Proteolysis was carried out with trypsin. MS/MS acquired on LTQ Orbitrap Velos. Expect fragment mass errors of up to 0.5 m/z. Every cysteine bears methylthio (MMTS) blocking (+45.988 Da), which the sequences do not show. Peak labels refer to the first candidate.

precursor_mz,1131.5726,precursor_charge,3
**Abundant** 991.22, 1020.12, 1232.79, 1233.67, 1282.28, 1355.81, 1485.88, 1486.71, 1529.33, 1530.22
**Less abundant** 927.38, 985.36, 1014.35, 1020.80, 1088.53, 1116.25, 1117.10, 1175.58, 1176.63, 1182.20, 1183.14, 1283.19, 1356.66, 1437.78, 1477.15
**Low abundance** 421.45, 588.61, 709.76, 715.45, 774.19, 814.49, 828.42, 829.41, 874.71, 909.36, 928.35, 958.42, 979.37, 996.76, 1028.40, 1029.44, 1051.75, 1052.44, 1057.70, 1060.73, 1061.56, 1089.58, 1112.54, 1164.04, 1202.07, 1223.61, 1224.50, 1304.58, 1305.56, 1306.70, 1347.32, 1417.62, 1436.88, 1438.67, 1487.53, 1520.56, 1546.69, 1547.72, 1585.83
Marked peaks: 715.45 is y6+; 909.36 is b8-H2O+; 927.38 is b8+; 928.35 is b8+ 13C; 979.37 is b17-H2O++; 991.22 is y8+; 1020.80 is y26+++; 1028.40 is b9+; 1029.44 is b9+ 13C; 1088.53 is y9+; 1089.58 is y9+ 13C; 1175.58 is y10+; 1176.63 is y10+ 13C; 1304.58 is y11+; 1305.56 is y11+ 13C; 1417.62 is y12+; 1530.22 is y26++; 1546.69 is y13+
Candidate peptides:
  GYISPYFVTNQDNM(ox)TVELESPYLLIVDKK (confidence 99%)
Modified residues: oxidation on M14
Elemental formula: C155H238N34O49S
Precursor mass error: +1.8 ppm
Intensity explained: 24%
Bond coverage: 10 of 28
Order not fixed by the main ion series: G1-I3, S4-V8, N10-V16, Y22-L23, L24-K29